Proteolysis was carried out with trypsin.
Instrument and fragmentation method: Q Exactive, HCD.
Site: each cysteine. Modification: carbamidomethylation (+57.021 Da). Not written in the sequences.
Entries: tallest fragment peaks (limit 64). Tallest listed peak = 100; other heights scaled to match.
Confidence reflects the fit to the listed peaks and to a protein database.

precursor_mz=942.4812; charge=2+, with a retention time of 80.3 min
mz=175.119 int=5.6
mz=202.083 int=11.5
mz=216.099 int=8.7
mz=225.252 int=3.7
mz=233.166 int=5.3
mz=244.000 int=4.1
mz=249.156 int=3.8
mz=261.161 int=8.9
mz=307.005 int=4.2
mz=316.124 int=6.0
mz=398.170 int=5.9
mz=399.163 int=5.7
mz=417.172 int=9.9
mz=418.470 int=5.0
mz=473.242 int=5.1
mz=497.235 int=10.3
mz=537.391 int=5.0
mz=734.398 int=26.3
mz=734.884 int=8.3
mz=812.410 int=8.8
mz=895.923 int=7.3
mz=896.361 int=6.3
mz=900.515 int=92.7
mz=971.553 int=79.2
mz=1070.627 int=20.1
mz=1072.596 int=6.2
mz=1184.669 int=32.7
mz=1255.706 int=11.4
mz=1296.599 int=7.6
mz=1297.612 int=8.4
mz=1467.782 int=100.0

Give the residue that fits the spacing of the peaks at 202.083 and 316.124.
The interval measures 114.041 and matches asparagine (N), residue mass 114.043.

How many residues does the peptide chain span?
The peptide is 18 residues long.

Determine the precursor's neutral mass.
1882.948 Da, the result of (m/z minus 1.00728) times 2.

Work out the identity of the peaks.
* 175.119 = y1
* 202.083 = b2
* 216.099 = internal NT
* 316.124 = b3
* 398.170 = internal PDAN
* 399.163 = b4-H2O
* 417.172 = b4
* 497.235 = internal PDANV
* 734.398 = y14^2
* 896.361 = b9-NH3
* 900.515 = y8
* 971.553 = y9
* 1070.627 = y10
* 1184.669 = y11
* 1255.706 = y12
* 1467.782 = y14

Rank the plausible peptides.
SNNTPDANVAPEVTVLSR (confidence 0.99)